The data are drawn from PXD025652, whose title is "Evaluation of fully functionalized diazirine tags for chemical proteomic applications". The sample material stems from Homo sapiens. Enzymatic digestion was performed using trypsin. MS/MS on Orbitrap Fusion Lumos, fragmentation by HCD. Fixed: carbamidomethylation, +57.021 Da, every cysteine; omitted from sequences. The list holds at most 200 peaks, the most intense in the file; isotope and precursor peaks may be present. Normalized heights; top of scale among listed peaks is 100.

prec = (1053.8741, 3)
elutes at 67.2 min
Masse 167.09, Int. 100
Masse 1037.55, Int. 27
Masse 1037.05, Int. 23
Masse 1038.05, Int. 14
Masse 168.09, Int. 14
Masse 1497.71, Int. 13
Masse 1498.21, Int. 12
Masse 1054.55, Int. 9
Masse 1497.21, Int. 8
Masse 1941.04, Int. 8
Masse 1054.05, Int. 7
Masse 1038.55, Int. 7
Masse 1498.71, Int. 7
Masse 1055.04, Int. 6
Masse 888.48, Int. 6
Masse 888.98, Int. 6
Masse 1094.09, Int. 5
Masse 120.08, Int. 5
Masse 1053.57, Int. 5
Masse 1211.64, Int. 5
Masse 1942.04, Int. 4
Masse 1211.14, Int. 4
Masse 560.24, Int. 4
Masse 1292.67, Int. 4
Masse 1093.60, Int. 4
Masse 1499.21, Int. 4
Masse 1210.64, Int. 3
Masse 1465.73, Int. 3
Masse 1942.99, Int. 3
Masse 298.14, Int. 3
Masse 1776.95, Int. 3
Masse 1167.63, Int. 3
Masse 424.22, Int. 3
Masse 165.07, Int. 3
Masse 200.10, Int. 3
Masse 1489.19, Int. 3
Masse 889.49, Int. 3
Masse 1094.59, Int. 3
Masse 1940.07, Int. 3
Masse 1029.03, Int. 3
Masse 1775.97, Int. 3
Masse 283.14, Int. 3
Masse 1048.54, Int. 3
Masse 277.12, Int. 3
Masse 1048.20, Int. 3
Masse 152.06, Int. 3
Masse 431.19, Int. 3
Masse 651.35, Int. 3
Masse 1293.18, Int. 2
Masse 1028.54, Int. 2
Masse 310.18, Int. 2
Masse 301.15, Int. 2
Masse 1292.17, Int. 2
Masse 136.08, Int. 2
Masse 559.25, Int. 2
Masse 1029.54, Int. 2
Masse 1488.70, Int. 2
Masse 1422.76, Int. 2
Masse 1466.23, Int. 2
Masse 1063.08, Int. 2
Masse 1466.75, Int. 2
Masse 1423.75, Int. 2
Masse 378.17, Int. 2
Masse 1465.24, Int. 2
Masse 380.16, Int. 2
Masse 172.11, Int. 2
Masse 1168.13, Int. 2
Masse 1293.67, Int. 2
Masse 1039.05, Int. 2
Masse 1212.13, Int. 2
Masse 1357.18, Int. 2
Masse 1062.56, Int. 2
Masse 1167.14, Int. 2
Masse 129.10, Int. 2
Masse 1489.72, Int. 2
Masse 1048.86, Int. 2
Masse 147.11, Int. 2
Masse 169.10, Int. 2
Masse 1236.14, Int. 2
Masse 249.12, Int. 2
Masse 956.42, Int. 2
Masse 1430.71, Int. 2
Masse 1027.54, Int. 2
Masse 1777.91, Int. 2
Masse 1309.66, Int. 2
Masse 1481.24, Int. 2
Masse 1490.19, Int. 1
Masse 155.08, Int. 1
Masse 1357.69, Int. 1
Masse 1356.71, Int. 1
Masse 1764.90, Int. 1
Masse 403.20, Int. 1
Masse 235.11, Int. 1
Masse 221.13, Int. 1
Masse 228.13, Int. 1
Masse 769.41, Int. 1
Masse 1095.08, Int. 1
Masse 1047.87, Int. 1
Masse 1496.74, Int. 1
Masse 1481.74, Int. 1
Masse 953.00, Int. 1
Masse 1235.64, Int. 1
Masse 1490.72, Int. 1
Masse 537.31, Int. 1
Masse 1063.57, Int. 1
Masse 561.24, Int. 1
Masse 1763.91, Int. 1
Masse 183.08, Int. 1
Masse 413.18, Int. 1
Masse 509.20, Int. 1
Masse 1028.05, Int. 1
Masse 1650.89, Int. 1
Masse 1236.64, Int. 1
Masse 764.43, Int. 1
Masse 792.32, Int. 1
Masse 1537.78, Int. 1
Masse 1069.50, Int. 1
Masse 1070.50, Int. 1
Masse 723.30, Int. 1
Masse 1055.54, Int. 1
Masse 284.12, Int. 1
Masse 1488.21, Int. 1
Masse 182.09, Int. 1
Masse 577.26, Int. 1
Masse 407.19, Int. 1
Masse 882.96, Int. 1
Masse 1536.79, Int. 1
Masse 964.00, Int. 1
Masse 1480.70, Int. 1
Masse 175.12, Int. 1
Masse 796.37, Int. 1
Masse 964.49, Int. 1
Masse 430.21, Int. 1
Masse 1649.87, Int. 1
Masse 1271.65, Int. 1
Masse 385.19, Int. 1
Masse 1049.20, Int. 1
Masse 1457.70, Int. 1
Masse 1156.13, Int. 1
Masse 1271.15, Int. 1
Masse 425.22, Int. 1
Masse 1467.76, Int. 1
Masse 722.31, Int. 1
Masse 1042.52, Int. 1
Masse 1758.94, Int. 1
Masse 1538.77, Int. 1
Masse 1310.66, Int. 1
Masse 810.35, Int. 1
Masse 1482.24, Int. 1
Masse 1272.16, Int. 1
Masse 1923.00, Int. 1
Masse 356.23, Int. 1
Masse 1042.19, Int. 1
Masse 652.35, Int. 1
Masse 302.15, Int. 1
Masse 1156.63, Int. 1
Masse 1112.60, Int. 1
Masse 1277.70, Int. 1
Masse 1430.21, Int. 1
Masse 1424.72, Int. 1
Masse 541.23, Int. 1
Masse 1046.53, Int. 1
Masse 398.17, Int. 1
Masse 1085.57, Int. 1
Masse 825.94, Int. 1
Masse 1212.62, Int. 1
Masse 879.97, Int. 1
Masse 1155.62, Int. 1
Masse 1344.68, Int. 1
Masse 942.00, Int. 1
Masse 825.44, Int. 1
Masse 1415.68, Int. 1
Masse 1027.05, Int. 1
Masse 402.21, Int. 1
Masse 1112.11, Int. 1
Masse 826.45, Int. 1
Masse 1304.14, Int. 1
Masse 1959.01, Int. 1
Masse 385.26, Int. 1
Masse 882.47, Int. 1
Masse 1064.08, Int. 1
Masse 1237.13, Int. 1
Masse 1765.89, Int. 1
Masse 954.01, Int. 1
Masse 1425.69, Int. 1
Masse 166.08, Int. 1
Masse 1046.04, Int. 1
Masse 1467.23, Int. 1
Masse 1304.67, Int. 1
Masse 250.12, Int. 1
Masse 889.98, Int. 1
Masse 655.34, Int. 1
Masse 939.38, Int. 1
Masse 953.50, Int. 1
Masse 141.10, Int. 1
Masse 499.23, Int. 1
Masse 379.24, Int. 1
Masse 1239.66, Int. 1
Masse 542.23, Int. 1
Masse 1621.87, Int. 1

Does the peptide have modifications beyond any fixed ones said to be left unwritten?
Modifications to report: none.

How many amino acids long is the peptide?
It contains 28 residues.

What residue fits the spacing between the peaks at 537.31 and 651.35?
The spacing of 114.04 matches asparagine (N), whose residue mass is 114.04.

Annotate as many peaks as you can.
| m/z | ion |
|---|---|
| 120.08 | imm. F |
| 129.10 | y1-H2O |
| 136.08 | imm. Y |
| 147.11 | y1 |
| 172.11 | a2 |
| 182.09 | b2-H2O |
| 183.08 | b2-NH3 |
| 200.10 | b2 |
| 283.14 | b3-H2O |
| 284.12 | b3-NH3 |
| 298.14 | int(PAE) |
| 301.15 | b3 |
| 302.15 | int(PFG) |
| 310.18 | y2 |
| 378.17 | int(TFE) |
| 380.16 | int(YSF-H2O) |
| 398.17 | int(YSF) |
| 407.19 | y3-NH3 |
| 424.22 | y3 |
| 425.22 | y3 13C |
| 430.21 | b4-H2O |
| 431.19 | b4-NH3 |
| 537.31 | y4 |
| 541.23 | int(TFEY) |
| 559.25 | b5-H2O |
| 560.24 | b5-NH3 |
| 561.24 | b5-NH3 13C |
| 577.26 | b5 |
| 651.35 | y5 |
| 652.35 | y5 13C |
| 722.31 | b6-H2O |
| 723.30 | b6-NH3 |
| 764.43 | y6 |
| 879.97 | y16-NH3++ |
| 888.48 | y16++ |
| 888.98 | y16++ 13C |
| 889.49 | y16++ 13C2 |
| 889.98 | y16++ 13C3 |
| 953.00 | y17++ |
| 956.42 | b8-H2O |
| 1028.54 | y19-NH3++ |
| 1029.03 | y19-NH3++ 13C |
| 1029.54 | y19-NH3++ 13C2 |
| 1037.05 | y19++ |
| 1037.55 | y19++ 13C |
| 1038.05 | y19++ 13C2 |
| 1038.55 | y19++ 13C3 |
| 1047.87 | precursor-H2O+++ |
| 1048.20 | precursor-NH3+++ |
| 1048.54 | precursor-NH3+++ 13C |
| 1069.50 | b9-H2O |
| 1070.50 | b9-H2O 13C |
| 1093.60 | y20++ |
| 1094.09 | y20++ 13C |
| 1094.59 | y20++ 13C2 |
| 1167.14 | y21++ |
| 1167.63 | y21++ 13C |
| 1168.13 | y21++ 13C2 |
| 1210.64 | y22++ |
| 1211.14 | y22++ 13C |
| 1211.64 | y22++ 13C2 |
| 1292.17 | y23++ |
| 1292.67 | y23++ 13C |
| 1293.18 | y23++ 13C2 |
| 1293.67 | y23++ 13C3 |
| 1430.21 | y25++ |
| 1430.71 | y25++ 13C |
| 1758.94 | y16-NH3 |
| 1775.97 | y16 |
| 1959.01 | y18-NH3 |

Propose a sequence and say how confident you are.
QATFEYSFIPAEPMGGRPFGLVINLNYK - 99%

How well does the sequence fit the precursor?
By calculation the m/z is 1053.8706, which means an error of +3.3 ppm.

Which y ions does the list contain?
y1, y2, y3, y4, y5, y6, y16, y17, y19, y20, y21, y22, y23 and y25.